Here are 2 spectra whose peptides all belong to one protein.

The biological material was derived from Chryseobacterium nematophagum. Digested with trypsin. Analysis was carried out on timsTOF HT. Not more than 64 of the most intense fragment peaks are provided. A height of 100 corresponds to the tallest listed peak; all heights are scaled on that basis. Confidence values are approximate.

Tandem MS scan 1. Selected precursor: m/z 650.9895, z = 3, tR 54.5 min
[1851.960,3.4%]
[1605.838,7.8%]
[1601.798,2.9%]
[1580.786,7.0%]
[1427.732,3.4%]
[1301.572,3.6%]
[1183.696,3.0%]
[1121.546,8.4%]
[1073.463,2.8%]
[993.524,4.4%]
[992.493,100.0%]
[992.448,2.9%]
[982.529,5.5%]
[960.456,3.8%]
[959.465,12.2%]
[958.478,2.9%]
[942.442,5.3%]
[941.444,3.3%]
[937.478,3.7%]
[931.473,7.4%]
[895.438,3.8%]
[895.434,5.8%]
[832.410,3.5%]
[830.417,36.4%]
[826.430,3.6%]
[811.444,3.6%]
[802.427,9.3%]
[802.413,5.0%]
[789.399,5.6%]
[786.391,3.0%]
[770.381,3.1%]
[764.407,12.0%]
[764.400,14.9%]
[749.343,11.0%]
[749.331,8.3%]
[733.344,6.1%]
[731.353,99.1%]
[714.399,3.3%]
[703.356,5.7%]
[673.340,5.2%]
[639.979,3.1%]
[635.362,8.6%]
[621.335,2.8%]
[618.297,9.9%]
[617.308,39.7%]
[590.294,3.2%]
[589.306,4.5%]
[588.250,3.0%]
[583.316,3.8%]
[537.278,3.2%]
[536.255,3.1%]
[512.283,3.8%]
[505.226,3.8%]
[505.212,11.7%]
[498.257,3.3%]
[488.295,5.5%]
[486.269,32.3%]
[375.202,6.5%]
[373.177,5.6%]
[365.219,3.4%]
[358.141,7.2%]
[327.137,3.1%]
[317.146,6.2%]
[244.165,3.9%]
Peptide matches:
1. RTDLMNVEPMEFIMPK [0.99]
Peak labels:
y2	244.17
y3	375.20
y4	488.30
y5	635.36
y6	764.40
y7	895.44
y8	992.49
y9	1121.55
y12 2+	733.34
b3	373.18
b4	486.27
b5	617.31
b6	731.35
b7	830.42
b8	959.47
b8-H2O	941.44
b8-NH3	942.44
a6	703.36
a7	802.43
EPM internal	358.14
PMEF internal	505.21
PMEFI internal	618.30
PMEFIM internal	749.33

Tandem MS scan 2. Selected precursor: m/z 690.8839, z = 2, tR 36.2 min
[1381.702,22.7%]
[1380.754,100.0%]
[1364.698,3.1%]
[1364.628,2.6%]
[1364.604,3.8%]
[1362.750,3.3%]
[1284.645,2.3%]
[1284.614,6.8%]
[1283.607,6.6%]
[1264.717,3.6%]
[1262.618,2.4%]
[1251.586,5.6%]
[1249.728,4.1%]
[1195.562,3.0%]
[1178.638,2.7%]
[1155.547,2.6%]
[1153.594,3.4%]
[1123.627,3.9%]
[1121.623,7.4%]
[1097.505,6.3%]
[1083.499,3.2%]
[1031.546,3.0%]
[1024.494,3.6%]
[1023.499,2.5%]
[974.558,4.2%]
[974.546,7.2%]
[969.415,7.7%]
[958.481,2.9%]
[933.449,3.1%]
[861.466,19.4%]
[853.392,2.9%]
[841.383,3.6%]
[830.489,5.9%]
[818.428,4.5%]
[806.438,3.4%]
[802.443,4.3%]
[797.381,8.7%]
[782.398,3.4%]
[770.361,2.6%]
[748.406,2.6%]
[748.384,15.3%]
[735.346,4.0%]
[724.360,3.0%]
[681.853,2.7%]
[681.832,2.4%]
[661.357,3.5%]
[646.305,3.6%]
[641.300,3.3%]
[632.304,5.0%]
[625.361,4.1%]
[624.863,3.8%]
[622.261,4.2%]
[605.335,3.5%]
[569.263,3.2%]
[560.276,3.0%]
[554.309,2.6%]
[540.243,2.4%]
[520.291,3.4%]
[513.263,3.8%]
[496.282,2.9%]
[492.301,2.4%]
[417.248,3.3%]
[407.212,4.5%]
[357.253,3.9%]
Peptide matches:
1. MKFIISSGELQK [0.99]
Peak labels:
y6	661.36
y7	748.38
y8	861.47
y9	974.55
y10	1121.62
y11	1249.73
y11 2+	625.36
b3	407.21
b4	520.29
a4	492.30
parent	1380.75

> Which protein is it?
Beta sliding clamp (dnaN, A0A3M7TGK3).

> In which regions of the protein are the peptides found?
MKFIISSGELQK (1-12), RTDLMNVEPMEFIMPK (186-201).

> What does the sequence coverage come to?
Coverage by residue: 28 of 376 (7%).